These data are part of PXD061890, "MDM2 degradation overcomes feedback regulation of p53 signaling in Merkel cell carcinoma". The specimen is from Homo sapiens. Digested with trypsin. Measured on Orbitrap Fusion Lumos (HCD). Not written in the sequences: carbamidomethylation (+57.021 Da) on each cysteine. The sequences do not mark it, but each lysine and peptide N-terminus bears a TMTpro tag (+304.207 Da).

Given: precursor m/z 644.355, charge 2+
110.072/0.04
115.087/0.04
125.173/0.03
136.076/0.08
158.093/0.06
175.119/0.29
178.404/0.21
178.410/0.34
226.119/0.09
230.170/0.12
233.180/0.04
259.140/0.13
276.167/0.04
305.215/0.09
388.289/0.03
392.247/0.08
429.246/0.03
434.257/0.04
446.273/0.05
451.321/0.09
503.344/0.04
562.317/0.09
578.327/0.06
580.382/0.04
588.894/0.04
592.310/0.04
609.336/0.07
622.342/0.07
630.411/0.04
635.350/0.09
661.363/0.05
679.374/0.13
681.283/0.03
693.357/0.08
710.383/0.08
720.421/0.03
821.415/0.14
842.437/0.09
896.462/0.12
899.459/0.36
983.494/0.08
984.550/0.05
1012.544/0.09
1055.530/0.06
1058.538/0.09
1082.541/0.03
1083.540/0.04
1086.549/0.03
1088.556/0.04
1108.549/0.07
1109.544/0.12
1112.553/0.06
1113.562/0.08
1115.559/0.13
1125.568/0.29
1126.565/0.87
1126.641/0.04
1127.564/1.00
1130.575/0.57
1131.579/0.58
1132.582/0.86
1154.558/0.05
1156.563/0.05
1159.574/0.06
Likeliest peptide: SWTYGITR
Confidence: 0.99
Alternative assignments: n/a
Mods: only the fixed ones; Calculated mass: 1286.6944 Da; Matched intensity: 24%; Bond coverage: 7 of 7; Protein match: Pleckstrin homology domain-containing family A member 5 (PLEKHA5, Q9HAU0); Taxon: Homo sapiens; Order not shown by the fragments: none
Fragment ions:
Imm-Y	136.076
y1-NH3	158.093
y1	175.119
y2-NH3	259.140
y2	276.167
tag ion	305.215
b1	392.247
y4-NH3	429.246
y4	446.273
b2	578.327
y5-NH3	592.310
y5	609.336
parent-H2O²⁺	635.350
b3-H2O	661.363
b3	679.374
y6-NH3	693.357
y6	710.383
b4	842.437
y7	896.462
b5	899.459
a6	984.550
b6	1012.544